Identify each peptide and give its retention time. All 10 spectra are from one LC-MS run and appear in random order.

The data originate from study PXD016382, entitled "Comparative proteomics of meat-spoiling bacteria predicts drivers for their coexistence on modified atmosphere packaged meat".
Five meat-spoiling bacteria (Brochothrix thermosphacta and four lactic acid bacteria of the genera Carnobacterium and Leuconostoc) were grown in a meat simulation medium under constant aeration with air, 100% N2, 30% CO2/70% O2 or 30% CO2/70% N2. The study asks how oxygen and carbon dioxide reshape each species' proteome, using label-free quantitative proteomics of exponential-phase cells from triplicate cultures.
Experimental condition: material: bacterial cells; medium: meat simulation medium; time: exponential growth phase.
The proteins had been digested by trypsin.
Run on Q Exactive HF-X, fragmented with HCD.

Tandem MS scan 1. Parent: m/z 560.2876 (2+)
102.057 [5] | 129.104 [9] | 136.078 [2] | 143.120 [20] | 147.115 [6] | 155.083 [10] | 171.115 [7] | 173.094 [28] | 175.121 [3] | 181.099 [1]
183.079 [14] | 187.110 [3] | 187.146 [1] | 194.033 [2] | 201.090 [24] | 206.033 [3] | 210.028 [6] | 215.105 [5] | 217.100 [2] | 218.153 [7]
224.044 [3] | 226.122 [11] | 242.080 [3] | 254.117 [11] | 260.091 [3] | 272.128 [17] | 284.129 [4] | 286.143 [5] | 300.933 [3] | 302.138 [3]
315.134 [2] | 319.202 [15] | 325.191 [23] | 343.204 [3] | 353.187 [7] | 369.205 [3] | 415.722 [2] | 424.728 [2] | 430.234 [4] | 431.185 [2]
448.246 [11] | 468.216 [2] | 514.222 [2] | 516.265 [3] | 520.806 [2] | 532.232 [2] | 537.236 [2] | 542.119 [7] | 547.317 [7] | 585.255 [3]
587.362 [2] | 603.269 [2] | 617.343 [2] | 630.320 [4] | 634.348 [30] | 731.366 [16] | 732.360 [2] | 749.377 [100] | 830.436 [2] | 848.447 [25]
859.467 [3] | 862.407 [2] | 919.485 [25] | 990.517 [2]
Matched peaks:
mz,ion
102.057,a1
129.104,y1-18
143.120,internal AV-28
147.115,y1
171.115,internal AV
173.094,a2
183.079,b2-18
187.110,internal SV
201.090,b2
215.105,internal VD
218.153,y2
254.117,b3-18
272.128,b3
284.129,internal VDS-18
286.143,internal AVD
302.138,internal VDS
319.202,y3
353.187,b4-18
415.722,y8-18^2
424.728,y8^2
430.234,y4-18
431.185,internal DSVE
448.246,y4
468.216,b5-18
547.317,y5
634.348,y6
731.366,y7-18
749.377,y7
830.436,y8-18
848.447,y8
919.485,y9
990.517,y10
Candidates:
* EAAVDSVETAK, firm, 99%
RT: 29.6 min

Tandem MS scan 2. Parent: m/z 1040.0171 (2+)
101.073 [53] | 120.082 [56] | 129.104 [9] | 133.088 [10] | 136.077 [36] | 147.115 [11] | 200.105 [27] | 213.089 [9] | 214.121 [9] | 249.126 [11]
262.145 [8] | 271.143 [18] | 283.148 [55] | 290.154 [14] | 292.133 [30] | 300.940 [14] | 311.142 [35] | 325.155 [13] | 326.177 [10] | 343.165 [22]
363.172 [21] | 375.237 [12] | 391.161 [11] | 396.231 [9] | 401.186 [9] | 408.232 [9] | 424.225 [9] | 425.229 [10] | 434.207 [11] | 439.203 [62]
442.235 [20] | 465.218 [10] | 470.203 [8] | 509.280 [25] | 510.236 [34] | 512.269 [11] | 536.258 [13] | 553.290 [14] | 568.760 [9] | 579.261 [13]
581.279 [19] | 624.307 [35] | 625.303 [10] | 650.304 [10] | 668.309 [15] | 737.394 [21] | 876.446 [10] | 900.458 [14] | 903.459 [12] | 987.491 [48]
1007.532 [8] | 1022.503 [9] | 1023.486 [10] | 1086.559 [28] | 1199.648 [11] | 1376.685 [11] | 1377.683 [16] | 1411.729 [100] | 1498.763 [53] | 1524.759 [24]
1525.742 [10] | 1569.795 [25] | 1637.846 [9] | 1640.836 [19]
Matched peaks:
mz,ion
101.073,imm Q
120.082,imm F
129.104,y1-18
136.077,imm Y
147.115,y1
200.105,internal QA
213.089,internal PD
271.143,internal QAA
283.148,a2
292.133,internal YQ
311.142,b2
326.177,internal PDI
363.172,internal YQA
408.232,y3
434.207,internal YQAA
439.203,b3
509.280,y4
510.236,b4
581.279,b5
624.307,y5
650.304,b6-18
668.309,b6
737.394,y6
876.446,y16-17^2
900.458,y7
987.491,y8
1086.559,y9
1199.648,y10
1411.729,y12
1498.763,y13
1569.795,y14
1640.836,y15
Candidates:
* FYQAASPDIVSYIDTNFK, firm, 99%
RT: 60.2 min

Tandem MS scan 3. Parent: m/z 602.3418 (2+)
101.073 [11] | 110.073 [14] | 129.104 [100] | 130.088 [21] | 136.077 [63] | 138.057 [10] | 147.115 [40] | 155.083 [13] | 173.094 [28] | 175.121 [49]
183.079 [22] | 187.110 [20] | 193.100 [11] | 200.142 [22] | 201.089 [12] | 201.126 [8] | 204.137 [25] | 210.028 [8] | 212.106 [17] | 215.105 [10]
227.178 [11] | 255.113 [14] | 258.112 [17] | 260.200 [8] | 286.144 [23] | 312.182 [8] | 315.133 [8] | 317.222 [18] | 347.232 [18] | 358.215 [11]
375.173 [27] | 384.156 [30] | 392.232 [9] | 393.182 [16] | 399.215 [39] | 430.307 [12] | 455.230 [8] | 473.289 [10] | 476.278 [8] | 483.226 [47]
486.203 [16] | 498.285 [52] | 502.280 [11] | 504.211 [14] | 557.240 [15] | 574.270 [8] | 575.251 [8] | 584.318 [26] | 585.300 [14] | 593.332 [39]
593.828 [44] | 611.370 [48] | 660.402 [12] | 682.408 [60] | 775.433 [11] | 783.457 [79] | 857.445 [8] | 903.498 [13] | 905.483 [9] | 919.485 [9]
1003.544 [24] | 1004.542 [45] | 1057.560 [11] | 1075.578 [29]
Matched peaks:
mz,ion
101.073,imm Q
129.104,y1-18
130.088,y1-17
147.115,y1
200.142,b2
260.200,y2
315.133,internal QDA
347.232,y3
476.278,y4
593.332,prec-18^2
593.828,prec-17^2
660.402,y6
775.433,y7
857.445,b8
903.498,y8
1004.542,y9
1057.560,b10
1075.578,y10
Candidates:
* KATQDALESLK, firm, 99%
Likely also present: EAGYTAIVSHR/2 at m/z 602.31, with y1 175.121, b2 201.089, b3 258.112, y2 312.182, y3 399.215, y4 498.285, y5 611.370, y6 682.408, y7 783.457, y9 1003.544
RT: 34.6 min

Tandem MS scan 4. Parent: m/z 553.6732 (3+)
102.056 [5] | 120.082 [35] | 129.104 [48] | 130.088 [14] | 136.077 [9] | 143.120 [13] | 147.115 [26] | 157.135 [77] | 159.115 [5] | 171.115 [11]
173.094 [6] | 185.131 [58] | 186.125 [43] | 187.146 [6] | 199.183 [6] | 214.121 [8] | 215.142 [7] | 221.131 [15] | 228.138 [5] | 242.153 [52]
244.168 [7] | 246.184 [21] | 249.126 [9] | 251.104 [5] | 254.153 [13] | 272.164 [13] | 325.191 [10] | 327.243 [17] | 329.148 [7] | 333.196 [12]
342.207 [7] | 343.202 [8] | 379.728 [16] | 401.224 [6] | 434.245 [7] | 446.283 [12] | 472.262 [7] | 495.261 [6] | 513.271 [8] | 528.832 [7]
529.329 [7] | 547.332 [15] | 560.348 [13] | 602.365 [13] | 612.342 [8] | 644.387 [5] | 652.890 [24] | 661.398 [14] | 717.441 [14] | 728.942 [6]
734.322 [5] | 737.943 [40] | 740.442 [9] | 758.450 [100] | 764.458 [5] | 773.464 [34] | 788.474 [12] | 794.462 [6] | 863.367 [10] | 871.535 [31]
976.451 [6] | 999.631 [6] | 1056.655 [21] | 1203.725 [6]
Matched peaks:
mz,ion
120.082,imm F
129.104,y1-18
130.088,y1-17
143.120,internal GL-28
147.115,y1
157.135,a2
171.115,internal GL
185.131,b2
186.125,internal GK
215.142,y4-17^2
221.131,internal TF-28
242.153,b3
246.184,y2
249.126,internal TF
272.164,y6-17^2
327.243,y3-18
333.196,internal FGK
343.202,internal AGLT
379.728,y8^2
434.245,internal TFGK
446.283,internal FGKL
513.271,internal PTGGTV
528.832,y11^2
529.329,y11^2 13C
560.348,y6
602.365,y12^2
652.890,y13^2
661.398,y7
728.942,y15-18^2
737.943,y15^2
740.442,y8-18
758.450,y8
764.458,y16-18^2
773.464,y16^2
788.474,b8
871.535,y9
999.631,y10
1056.655,y11
1203.725,y12
Candidates:
* IAGLTFGKLPTGGTVVK, firm, 99%
RT: 50.7 min

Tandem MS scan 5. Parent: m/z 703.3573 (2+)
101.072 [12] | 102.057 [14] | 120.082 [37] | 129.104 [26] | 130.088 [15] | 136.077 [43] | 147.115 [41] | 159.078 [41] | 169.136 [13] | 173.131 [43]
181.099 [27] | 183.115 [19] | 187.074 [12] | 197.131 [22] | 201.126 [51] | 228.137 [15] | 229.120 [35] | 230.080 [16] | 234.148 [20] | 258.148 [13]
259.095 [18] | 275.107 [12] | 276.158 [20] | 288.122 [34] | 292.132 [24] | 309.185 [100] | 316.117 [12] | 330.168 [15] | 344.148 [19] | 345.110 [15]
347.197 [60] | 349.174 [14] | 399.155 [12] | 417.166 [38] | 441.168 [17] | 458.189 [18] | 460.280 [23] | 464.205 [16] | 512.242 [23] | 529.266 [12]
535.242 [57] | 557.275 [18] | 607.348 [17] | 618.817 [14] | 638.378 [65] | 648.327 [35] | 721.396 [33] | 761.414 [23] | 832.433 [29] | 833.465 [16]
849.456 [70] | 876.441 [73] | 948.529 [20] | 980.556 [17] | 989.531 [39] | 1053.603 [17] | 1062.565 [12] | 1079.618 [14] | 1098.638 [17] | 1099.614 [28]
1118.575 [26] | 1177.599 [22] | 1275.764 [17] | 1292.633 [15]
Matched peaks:
mz,ion
101.072,imm Q
102.057,imm E
120.082,imm F
129.104,y1-18
130.088,y1-17
147.115,y1
201.126,a2
229.120,b2
258.148,y2-18
276.158,y2
330.168,y3-17
344.148,b3
345.110,internal DDN
347.197,y3
441.168,b4-17
458.189,b4
460.280,y4
607.348,y5
721.396,y6
832.433,y7-17
849.456,y7
948.529,y8
1062.565,y9
1177.599,y10
1292.633,y11
Candidates:
* LDDNVQNFIAEK, good, 90%
Likely also present: TGEEIDLIADDSK/2 at m/z 703.35, with b2 159.078, y2 234.148, b3 288.122, y3 349.174, b4 417.166, y4 464.205, y5 535.242, y6 648.327, y7 761.414, y8 876.441, y9 989.531, y10 1118.575
RT: 46.9 min

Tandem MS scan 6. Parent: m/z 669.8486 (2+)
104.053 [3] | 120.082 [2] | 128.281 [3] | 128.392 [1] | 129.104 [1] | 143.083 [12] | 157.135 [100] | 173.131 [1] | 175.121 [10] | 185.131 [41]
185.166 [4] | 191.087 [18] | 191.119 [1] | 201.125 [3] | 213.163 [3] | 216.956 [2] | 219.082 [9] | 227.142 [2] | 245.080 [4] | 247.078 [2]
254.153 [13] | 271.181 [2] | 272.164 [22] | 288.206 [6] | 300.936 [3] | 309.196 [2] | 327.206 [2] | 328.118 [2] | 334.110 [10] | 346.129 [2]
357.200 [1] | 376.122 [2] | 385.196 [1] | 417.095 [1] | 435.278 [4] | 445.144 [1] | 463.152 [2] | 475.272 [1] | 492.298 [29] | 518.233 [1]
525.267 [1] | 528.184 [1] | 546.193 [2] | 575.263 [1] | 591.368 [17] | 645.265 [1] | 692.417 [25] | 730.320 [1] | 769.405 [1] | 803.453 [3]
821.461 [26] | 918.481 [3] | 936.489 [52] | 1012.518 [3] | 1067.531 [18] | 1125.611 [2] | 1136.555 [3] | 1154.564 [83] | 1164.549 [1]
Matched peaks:
mz,ion
104.053,imm M
120.082,imm F
157.135,a2
173.131,internal IS-28
175.121,y1
185.131,b2
191.087,internal SM-28
201.125,internal IS
219.082,internal SM
245.080,internal DE
247.078,internal MD
254.153,b3-18
271.181,y2-17
272.164,b3
288.206,y2
328.118,internal DET-18
334.110,internal SMD
346.129,internal DET
376.122,internal MDE
385.196,b4-18
435.278,y3
463.152,internal SMDE
475.272,y4-17
492.298,y4
518.233,b5
525.267,y9-18^2
591.368,y5
692.417,y6
730.320,b7-18
803.453,y7-18
821.461,y7
918.481,y8-18
936.489,y8
1067.531,y9
1136.555,y10-18
1154.564,y10
Candidates:
* AISMDETVGFIR, firm, 99%
RT: 52.8 min

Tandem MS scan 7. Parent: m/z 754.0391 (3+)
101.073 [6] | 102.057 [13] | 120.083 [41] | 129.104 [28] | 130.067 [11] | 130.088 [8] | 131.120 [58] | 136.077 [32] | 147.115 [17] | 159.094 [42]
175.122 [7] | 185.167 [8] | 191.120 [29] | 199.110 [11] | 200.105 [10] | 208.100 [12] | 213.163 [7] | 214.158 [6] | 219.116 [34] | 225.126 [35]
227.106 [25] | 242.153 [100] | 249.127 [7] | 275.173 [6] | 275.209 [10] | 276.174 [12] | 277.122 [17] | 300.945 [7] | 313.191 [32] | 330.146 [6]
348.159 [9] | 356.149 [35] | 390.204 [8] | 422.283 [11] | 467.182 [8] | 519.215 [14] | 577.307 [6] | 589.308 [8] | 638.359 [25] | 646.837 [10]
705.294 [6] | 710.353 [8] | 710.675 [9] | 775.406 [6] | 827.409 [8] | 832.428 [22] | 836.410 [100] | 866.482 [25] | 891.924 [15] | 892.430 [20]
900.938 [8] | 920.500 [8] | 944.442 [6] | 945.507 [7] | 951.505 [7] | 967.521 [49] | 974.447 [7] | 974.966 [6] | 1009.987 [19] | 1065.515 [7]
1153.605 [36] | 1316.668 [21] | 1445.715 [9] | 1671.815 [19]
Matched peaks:
mz,ion
101.073,imm Q
102.057,imm E
120.083,imm F
129.104,y1-18
130.088,y1-17
136.077,imm Y
147.115,y1
159.094,imm W
191.120,internal AF-28
199.110,internal EP-28
200.105,internal QA
214.158,a2
219.116,internal AF
225.126,b2-17
227.106,internal EP
242.153,b2
249.127,internal FE-28
275.209,y2
276.174,internal FK
277.122,internal FE
313.191,b3
348.159,internal AFE
356.149,internal EPE
422.283,y3
519.215,internal PEEY
577.307,y9^2
589.308,b5
638.359,y5
705.294,internal PEEYW
827.409,y13-18^2
836.410,y13^2
891.924,y14-18^2
892.430,y14-18^2 13C
900.938,y14^2
944.442,b8
967.521,y8
1009.987,y16^2
1153.605,y9
1316.668,y10
1445.715,y11
1671.815,y13
Candidates:
* IQAFEPEEYWTLDSEFKK, firm, 99%
Likely also present: QMAAFKPDTVILLGGGSALDAGK/3 at m/z 754.08, with y3 275.173, y4 390.204, y9 775.406, y10 832.428, y11 945.507
RT: 55.8 min

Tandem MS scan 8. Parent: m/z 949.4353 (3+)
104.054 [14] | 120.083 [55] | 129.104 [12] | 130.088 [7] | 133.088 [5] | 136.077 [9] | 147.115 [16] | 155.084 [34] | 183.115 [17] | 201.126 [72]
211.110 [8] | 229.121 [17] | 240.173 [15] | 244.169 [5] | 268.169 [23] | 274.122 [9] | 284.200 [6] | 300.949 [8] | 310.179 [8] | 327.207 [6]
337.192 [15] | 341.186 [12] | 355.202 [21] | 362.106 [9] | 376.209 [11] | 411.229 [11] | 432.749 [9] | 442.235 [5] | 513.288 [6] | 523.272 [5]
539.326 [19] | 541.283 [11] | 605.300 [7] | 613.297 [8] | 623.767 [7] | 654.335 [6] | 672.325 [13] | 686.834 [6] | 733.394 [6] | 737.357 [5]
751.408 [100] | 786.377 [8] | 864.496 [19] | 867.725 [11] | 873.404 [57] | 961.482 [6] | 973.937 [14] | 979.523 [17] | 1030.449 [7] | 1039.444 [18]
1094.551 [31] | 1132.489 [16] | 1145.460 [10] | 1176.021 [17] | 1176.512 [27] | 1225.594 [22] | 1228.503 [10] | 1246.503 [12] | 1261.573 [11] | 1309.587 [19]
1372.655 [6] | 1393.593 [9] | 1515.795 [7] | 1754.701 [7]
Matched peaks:
mz,ion
104.054,imm M
120.083,imm F
129.104,y1-18
130.088,y1-17
136.077,imm Y
147.115,y1
155.084,internal PG
201.126,a2
211.110,b2-18
229.121,b2
268.169,internal PGL
274.122,internal SW
310.179,y2
341.186,internal PDK
355.202,internal PGLS
362.106,internal MDD
376.209,y6^2
411.229,y3
432.749,y7^2
442.235,internal PDKT
539.326,y4
541.283,internal PGLSW
605.300,internal PDKTY
613.297,y10^2
672.325,internal PGLSWM
686.834,y11^2
733.394,y6-18
737.357,y12^2
751.408,y6
864.496,y7
973.937,y16^2
979.523,y8
1030.449,y17-18^2
1039.444,y17^2
1094.551,y9
1132.489,y18^2
1176.021,y19^2
1225.594,y10
1309.587,y22^2
1372.655,y11
Candidates:
* EVPGLSWMNEDDTFMDDIPDKTYK, firm, 99%
RT: 59.1 min

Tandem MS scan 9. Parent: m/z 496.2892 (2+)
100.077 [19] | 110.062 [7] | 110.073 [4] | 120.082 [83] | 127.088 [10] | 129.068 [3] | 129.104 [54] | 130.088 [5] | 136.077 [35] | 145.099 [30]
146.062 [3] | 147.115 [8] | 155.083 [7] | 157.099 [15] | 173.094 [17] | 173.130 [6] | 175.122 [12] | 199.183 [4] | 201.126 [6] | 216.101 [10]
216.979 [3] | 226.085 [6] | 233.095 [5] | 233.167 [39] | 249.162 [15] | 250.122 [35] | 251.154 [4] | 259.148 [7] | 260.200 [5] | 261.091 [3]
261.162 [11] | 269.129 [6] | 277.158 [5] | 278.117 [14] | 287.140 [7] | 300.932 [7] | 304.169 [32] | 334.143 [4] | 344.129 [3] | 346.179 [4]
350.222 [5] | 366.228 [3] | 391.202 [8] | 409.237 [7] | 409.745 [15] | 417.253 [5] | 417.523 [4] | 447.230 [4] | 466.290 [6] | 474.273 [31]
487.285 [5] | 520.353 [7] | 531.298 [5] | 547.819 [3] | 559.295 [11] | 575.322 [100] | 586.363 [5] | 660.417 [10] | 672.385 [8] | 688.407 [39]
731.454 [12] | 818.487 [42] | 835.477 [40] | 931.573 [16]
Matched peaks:
mz,ion
120.082,imm F
129.104,a2
157.099,b2
175.122,y1
233.167,internal FI-28
261.162,internal FI
287.140,y2-17
304.169,b3
409.237,y7-18^2
417.253,b4
474.273,y4
487.285,prec-18^2
575.322,b6
660.417,a7
688.407,b7
835.477,y7
Candidates:
* GVFITGLER, firm, 99%
RT: 48.8 min

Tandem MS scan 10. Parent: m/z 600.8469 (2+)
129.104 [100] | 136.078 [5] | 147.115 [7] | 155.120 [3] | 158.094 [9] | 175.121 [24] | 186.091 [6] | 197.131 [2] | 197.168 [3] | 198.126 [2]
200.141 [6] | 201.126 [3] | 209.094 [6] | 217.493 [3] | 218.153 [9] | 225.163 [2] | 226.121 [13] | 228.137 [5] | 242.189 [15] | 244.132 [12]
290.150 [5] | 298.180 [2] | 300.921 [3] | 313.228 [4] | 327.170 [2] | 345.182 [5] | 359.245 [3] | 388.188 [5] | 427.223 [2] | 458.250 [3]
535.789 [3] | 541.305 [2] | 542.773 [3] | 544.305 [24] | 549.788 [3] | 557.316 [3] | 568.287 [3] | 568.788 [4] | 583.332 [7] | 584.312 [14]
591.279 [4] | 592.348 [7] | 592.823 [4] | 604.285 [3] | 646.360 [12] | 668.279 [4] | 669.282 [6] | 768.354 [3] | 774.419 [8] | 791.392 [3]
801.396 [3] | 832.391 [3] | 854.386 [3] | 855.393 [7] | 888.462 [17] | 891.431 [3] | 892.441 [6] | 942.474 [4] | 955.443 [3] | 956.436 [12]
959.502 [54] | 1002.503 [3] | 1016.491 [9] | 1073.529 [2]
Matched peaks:
mz,ion
158.094,y1-17
175.121,y1
225.163,b2-17
242.189,b2
313.228,b3
359.245,y3
535.789,y10-17^2
544.305,y10^2
646.360,y6
774.419,y7
888.462,y8
942.474,y9-17
959.502,y9
Candidates:
* LKANQTGEALR, firm, 99%
RT: 26.4 min